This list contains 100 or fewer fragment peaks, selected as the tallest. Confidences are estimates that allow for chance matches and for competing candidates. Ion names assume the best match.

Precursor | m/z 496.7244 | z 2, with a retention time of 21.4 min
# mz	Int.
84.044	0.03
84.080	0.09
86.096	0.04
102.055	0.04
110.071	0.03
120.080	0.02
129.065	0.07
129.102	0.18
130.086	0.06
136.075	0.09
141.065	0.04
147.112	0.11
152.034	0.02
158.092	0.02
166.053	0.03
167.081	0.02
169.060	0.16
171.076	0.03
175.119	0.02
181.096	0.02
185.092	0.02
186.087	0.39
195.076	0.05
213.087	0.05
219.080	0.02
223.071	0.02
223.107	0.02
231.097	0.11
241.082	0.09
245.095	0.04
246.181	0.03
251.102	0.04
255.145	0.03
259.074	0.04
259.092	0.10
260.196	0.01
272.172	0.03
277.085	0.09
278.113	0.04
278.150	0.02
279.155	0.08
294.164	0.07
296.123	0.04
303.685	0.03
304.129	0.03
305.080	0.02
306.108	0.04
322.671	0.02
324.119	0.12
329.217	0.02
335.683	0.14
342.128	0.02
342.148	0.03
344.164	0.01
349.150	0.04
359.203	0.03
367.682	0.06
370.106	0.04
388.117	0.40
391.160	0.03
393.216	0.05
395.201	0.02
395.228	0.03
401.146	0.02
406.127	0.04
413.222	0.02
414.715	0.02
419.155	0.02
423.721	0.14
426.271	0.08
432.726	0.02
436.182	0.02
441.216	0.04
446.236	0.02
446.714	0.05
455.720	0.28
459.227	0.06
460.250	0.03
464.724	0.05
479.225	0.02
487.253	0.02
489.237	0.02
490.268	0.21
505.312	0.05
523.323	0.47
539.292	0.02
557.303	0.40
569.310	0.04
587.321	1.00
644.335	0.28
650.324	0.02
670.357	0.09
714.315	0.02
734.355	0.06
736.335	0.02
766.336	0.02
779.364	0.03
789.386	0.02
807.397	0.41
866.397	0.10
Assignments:
147.112: y(1)
246.181: y(2)
393.216: y(3)
490.268: y(4)
587.321: y(5)
294.164: y(5)^2
734.355: y(6)
367.682: y(6)^2
259.092: b(2)
406.127: b(3)
129.102: y(1)-H2O
130.086: y(1)-NH3
329.217: y(3)-CH4SO
426.271: y(4)-CH4SO
523.323: y(5)-CH4SO
670.357: y(6)-CH4SO
335.683: y(6)-CH4SO^2
241.082: b(2)-H2O
342.128: b(3)-CH4SO
388.117: b(3)-H2O
102.055: a(1)
231.097: a(2)
464.724: precursor-CH4SO^2
342.148: M[Oxidation]PP internal
344.164: PM[Oxidation]V internal
441.216: PPM[Oxidation]V internal
84.044: imm(E-H2O)
84.080: imm(K-NH3)
Putative peptide: EEM[Oxidation]PPM[Oxidation]VK (very high, 99%)
Modifications: oxidation on M3 and oxidation on M6
Precursor error: -1.2 ppm
Intensity explained: 46%
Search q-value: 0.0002
Neutral mass: 991.434 Da
Residues the ladder does not order: none
Probable co-eluting peptide: GQYSPTSPR [z=2] - y(1) 175.119, b(2) 186.087, y(2) 272.172, b(3) 349.150, y(3) 359.203, b(4) 436.182, y(4) 460.250, y(5) 557.303, y(6) 644.335, y(7) 807.397

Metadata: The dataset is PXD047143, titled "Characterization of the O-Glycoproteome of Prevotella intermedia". The sample is from Prevotella intermedia ATCC 25611 = DSM 20706. Sample conditions: strain: ATCC 25611. The proteins had been digested by trypsin. Data were collected on Orbitrap Fusion Lumos.